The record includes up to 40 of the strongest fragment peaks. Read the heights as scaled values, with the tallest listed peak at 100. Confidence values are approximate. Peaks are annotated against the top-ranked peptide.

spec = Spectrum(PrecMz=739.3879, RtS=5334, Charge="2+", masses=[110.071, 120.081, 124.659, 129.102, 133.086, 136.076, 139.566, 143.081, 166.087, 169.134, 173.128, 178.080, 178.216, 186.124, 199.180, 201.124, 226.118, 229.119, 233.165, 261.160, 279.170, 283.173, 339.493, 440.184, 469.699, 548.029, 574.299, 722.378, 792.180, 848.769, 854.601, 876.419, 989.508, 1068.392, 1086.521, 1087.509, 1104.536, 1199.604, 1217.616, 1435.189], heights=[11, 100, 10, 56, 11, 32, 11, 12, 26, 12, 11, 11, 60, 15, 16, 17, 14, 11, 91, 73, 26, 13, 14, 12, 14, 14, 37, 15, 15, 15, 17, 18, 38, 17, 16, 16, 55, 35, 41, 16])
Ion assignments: 279.170 = y(2); 574.299 = y(5); 876.419 = y(8); 989.508 = y(9); 1104.536 = y(10); 1217.616 = y(11); 261.160 = b(2); 1199.604 = b(11); 1086.521 = y(10)-H2O; 1087.509 = y(10)-NH3; 233.165 = a(2); 201.124 = internal-ID-CO; 229.119 = internal-ID; 110.071 = H immonium; 120.081 = F immonium
Putative peptide: FLIDLNSTHGTFL, 99%
Molecular formula: C69H104N16O20
Monoisotopic mass: 1476.7613 Da
Protein: Nuclear inhibitor of protein phosphatase 1 (PPP1R8, Q12972)
Protein positions: 84-96
Residues the ladder does not order: F1-L2, N6-T8, H9-T11, F12-L13

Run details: Sample from Homo sapiens. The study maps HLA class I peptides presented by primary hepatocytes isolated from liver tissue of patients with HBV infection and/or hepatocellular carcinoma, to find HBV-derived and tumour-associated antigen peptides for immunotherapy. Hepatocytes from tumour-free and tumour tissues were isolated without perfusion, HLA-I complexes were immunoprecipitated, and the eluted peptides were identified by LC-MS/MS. Experimental condition: extract: HLA-I bound peptides (immunoprecipitation). No digest: the peptides were measured without adding a protease. Spectra from Orbitrap Fusion Lumos, fragmentation method HCD.